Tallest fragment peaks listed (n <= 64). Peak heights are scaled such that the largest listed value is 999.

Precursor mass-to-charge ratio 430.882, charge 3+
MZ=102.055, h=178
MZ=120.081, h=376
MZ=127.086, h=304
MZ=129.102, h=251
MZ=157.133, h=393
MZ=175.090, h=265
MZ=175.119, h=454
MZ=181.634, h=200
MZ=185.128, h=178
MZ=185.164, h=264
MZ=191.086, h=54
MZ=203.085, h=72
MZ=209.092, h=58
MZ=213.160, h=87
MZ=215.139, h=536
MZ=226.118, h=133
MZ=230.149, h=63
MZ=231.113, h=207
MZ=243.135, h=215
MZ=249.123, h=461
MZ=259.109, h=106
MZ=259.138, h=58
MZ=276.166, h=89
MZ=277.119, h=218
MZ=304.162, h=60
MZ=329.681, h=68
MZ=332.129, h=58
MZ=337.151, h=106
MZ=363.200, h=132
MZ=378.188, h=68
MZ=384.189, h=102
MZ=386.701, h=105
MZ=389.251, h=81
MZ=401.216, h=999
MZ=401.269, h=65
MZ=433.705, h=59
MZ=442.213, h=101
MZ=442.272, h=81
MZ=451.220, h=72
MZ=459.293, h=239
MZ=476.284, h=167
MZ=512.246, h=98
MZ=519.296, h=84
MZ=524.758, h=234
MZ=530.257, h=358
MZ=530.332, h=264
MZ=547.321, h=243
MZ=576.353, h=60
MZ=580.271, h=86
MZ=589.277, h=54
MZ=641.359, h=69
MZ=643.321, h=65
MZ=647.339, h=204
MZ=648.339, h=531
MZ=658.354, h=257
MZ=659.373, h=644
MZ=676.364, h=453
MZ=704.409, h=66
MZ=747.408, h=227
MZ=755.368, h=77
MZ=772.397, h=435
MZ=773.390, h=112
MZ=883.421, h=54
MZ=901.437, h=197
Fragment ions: 175.119 y1 +R, 304.162 y2 +E, 401.216 y3 +P, 530.257 y4 +E, 658.354 y5 +K, 329.681 y5++, 772.397 y6 +N, 386.701 y6++, 901.437 y7 +E, 451.220 y7++, 524.758 y8++ +F, 589.277 y9++ +E, 243.135 b2 +LE, 384.189 y3-NH3, 512.246 y4-H2O, 755.368 y6-NH3, 378.188 y6-NH3++, 883.421 y7-H2O, 442.213 y7-H2O++, 580.271 y9-H2O++, 215.139 a2, 102.055 immonium E, 120.081 immonium F
ID: LEFENKEPER, firm, 99%
Chemical formula: C56H87N15O20
Calculated monoisotopic mass: 1289.6252 Da
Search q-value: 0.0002
Residues the ladder does not order: none

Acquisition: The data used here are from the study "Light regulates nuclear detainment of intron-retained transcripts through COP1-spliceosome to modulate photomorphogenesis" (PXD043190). Species: Arabidopsis thaliana. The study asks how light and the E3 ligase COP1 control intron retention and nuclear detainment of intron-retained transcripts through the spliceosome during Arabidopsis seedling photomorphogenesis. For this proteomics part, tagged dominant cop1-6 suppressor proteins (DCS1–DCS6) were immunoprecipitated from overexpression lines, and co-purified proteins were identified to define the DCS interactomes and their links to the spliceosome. The sample: genotype: DCS3 overexpression (HA tag); treatment: immunoprecipitation bait DCS3 (HA tag). The proteins underwent trypsin digestion. Instrument: Orbitrap Fusion, HCD.